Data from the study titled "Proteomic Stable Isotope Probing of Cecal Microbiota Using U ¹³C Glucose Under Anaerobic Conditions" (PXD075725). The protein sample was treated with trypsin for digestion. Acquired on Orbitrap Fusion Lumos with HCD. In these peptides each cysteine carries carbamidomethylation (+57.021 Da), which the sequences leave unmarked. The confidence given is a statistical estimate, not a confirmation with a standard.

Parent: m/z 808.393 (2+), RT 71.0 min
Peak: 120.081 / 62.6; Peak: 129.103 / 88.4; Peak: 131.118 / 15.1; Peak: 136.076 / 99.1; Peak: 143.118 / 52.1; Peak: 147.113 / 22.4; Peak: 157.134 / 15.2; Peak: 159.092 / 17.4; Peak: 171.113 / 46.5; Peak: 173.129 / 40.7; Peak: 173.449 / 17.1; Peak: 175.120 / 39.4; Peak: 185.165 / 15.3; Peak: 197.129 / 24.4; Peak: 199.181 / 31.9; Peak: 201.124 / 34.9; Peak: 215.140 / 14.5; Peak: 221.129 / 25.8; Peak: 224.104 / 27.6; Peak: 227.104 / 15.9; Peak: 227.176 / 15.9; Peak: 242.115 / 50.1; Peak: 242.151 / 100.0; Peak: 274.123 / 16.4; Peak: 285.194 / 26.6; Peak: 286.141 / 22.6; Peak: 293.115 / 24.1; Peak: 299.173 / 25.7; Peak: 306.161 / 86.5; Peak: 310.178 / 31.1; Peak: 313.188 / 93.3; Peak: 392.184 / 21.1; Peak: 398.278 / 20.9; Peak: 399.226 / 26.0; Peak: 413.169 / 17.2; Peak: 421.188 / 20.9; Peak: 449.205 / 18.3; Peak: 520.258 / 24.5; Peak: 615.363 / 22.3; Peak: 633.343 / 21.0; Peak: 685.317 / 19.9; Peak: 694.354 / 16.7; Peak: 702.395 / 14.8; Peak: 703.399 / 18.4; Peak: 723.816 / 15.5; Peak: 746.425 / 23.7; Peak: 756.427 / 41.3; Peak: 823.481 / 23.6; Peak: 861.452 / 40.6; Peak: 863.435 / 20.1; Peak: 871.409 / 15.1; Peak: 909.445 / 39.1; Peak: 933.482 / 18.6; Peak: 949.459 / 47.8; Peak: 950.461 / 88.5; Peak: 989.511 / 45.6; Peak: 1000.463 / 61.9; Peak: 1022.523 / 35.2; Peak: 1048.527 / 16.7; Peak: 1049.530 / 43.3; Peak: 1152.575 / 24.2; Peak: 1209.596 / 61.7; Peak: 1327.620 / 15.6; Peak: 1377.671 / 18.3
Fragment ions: {"120.081": "immonium F", "136.076": "immonium Y", "175.120": "y1", "242.115": "b3-H2O", "306.161": "y2", "421.188": "y3", "520.258": "y4", "633.343": "y5", "746.425": "y6", "861.452": "y7", "989.511": "y8", "1152.575": "y9", "1209.596": "y10"}
Assignment: GTTFGYQDLIVDMR
Match confidence: 0.99
Formula: C71H110N18O23S; Theoretical neutral mass: 1614.7712 Da; Intensity explained: 28%; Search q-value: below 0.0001; Precursor neutral mass: 1614.771 Da